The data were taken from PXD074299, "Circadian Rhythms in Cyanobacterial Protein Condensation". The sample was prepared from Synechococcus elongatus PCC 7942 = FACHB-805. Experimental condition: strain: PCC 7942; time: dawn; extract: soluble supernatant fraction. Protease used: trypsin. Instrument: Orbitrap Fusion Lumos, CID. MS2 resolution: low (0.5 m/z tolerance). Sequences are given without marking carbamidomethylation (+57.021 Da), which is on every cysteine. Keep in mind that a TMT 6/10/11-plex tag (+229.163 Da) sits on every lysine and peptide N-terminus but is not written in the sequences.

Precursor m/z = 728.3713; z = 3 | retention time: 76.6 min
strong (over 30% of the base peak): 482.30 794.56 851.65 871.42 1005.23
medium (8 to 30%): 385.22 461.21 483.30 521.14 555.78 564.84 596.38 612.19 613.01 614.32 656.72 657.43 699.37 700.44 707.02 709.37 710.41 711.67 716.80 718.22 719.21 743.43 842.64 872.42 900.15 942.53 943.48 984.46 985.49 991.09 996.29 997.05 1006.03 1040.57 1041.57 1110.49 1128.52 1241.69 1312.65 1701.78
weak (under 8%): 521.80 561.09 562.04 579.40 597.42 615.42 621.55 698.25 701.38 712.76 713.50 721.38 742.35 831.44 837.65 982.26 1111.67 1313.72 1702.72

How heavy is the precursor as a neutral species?
2182.092 Da, found by subtracting 1.00728 from the m/z and multiplying the difference by 3.

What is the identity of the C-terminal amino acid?
Arginine [R].

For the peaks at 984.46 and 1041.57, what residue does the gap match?
The spacing comes out at 57.11. That corresponds to glycine (G), residue mass 57.02.

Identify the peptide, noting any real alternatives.
DAYYEIGSLAQM(ox)NPPLR (99%)

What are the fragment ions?
- 385.22: y3
- 482.30: y4
- 483.30: y4 isotope
- 555.78: b8-18^2
- 564.84: b8^2
- 596.38: y5
- 597.42: y5 isotope
- 621.55: b9^2
- 656.72: y12^2 or b10^2
- 742.35: b4
- 743.43: y6
- 794.56: b12^2
- 842.64: b13-18^2
- 851.65: b13^2
- 871.42: y7 or b5
- 900.15: b14^2
- 942.53: y8
- 943.48: y8 isotope
- 984.46: b6
- 985.49: b6 isotope
- 996.29: b16-18^2
- 1005.23: b16^2
- 1041.57: b7
- 1128.52: b8
- 1241.69: b9
- 1312.65: b10 or y12
- 1701.78: b13
- 1702.72: b13 isotope

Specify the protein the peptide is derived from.
Dihydroorotase, multifunctional complex type (Synpcc7942_0488, Q31QZ9), residues 265 to 281.

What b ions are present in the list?
b4, b6, b7, b8, b9, b12, b13, b14 and b16.

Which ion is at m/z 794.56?
m/z 794.56, ion b12^2, the first 12 residues (DAYYEIGSLAQM), charge 2+.

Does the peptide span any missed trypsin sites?
Count: 0.